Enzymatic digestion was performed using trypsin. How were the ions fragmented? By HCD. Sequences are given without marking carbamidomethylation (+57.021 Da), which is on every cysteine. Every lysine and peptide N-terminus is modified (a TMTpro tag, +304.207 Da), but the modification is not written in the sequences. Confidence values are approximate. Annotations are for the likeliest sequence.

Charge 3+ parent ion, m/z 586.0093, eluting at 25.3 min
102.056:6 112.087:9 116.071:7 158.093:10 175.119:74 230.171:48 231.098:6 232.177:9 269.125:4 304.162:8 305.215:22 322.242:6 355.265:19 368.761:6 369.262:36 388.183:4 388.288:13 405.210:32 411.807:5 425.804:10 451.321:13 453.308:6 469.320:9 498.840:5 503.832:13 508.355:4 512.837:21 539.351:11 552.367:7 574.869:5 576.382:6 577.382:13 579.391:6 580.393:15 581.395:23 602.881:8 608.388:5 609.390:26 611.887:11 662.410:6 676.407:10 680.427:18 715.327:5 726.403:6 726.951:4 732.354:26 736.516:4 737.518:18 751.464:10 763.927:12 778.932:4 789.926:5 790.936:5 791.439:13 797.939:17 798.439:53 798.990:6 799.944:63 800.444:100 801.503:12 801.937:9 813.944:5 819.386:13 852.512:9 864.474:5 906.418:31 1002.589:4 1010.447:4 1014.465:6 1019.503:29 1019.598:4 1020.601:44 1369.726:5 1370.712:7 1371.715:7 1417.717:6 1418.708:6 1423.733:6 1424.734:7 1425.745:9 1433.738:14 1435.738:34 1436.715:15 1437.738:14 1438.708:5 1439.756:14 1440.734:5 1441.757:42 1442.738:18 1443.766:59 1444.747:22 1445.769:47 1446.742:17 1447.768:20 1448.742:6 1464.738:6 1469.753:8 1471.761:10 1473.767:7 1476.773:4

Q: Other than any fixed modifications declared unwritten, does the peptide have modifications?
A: No, there is none to report.

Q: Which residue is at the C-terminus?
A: It is arginine (R).

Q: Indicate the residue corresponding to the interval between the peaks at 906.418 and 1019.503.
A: Spacing 113.085 -> leucine or isoleucine (L/I), residue mass 113.084.

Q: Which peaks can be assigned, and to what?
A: [(175.119, "y1"), (304.162, "y2"), (405.210, "y3"), (732.354, "y6"), (819.386, "y7"), (906.418, "y8"), (1019.503, "y9"), (737.518, "b1"), (369.262, "b1²⁺"), (425.804, "b2²⁺"), (469.320, "b3²⁺"), (512.837, "b4²⁺"), (611.887, "b6²⁺"), (676.407, "b7²⁺"), (158.093, "y1-NH3"), (388.183, "y3-NH3"), (715.327, "y6-NH3"), (503.832, "b4-H2O²⁺"), (602.881, "b6-H2O²⁺"), (102.056, "imm(E)"), (112.087, "imm(R-NH3)"), (305.215, "whole tag")]

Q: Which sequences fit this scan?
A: KISSPTETER
ID confidence: very strong, 99%

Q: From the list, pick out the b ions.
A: b1, b2, b3, b4, b6 and b7.

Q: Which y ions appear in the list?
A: y1, y2, y3, y6, y7, y8 and y9.

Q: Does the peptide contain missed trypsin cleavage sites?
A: 1, namely after K1.